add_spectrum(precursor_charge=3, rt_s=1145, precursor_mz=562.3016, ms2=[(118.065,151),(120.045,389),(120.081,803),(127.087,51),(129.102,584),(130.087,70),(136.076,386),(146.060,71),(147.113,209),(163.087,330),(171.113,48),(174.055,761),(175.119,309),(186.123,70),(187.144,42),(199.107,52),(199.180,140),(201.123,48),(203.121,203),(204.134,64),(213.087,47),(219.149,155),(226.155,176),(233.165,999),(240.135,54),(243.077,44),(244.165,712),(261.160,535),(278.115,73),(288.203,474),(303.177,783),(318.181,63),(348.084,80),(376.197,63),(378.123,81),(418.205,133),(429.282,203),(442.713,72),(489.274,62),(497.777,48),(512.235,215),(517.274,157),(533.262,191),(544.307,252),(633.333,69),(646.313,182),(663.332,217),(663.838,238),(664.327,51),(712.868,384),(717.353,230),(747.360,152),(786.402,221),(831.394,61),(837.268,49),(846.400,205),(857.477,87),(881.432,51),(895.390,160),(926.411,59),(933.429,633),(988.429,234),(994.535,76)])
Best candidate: IFVAMEHANKDGKPK
How sure: secure, 99%
Modifications: none
Monoisotopic mass: 1683.8767 Da
Error: +3.7 ppm
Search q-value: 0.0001
Source protein: 3-oxoacid CoA-transferase family, subunit B (MXAN_3789, Q1D5V2)
Neutral mass: 1683.883 Da
Residues the ladder does not order: A4-E6, A8-K10, G12-K13
Fragment assignments: a2 (233.165), imm. F (120.081), y2 (244.165), y1-H2O (129.102), b2 (261.160), y13++ (712.868), y5 (544.307), y12++ isotope (663.838), y14++ (786.402), y12++ (663.332), y1 (147.113), y4 (429.282), y2-H2O (226.155), y8 (857.477), y9 (994.535), y1-NH3 (130.087), internal FVA (318.181), b8-H2O (881.432), y9++ (497.777)

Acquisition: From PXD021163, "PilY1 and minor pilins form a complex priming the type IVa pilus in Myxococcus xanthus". Derived from Myxococcus xanthus DK 1622. Sample details: strain: DK1622 derivative. For digestion, trypsin was used. The experiment used Q Exactive as its mass spectrometer.